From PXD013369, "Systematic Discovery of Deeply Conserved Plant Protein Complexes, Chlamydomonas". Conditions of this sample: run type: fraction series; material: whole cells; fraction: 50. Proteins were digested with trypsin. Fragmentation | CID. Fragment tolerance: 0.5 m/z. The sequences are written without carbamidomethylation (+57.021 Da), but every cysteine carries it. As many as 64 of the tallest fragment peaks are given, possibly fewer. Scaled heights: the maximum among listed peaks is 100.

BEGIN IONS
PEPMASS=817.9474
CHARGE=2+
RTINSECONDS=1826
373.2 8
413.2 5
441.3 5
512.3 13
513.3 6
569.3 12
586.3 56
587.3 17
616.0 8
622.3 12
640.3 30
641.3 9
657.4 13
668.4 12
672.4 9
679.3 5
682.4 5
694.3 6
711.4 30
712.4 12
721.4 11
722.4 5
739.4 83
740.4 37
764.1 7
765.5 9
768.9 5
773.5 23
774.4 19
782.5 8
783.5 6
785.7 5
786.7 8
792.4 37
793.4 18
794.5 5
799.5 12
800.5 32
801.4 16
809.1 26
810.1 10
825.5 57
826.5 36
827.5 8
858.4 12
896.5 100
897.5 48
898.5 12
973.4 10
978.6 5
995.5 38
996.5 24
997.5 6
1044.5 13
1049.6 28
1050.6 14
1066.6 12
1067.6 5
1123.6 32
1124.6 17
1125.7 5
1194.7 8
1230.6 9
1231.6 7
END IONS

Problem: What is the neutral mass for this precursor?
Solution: The neutral mass is 1633.880 Da, from (m/z − 1.00728) × 2.

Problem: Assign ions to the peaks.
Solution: [(586.3, "y6"), (657.4, "y7 +A"), (825.5, "y9 +PA"), (896.5, "y10 +A"), (995.5, "y11 +V"), (1066.6, "y12 +A"), (1123.6, "y13 +G"), (1194.7, "y14 +A"), (441.3, "b6"), (512.3, "b7 +A"), (569.3, "b8 +G"), (640.3, "b9 +A"), (739.4, "b10 +V"), (1049.6, "b14"), (622.3, "b9-H2O"), (721.4, "b10-H2O"), (792.4, "b11-H2O"), (413.2, "a6"), (711.4, "y17 2+ or y8-NH3"), (809.1, "p-H2O 2+"), (513.3, "b7 isotope"), (587.3, "y6 isotope"), (641.3, "b9 isotope"), (740.4, "b10 isotope"), (793.4, "b11-H2O isotope"), (826.5, "y9 isotope"), (897.5, "y10 isotope"), (996.5, "y11 isotope"), (1050.6, "b14 isotope"), (1067.6, "y12 isotope"), (1124.6, "y13 isotope")]

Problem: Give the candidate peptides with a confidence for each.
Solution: AAAVGAAGAVAPAAPGEGVK
Match confidence: secure, 99%

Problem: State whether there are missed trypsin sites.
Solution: No site was missed.

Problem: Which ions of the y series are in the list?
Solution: y6, y7, y9, y10, y11, y12, y13 and y14.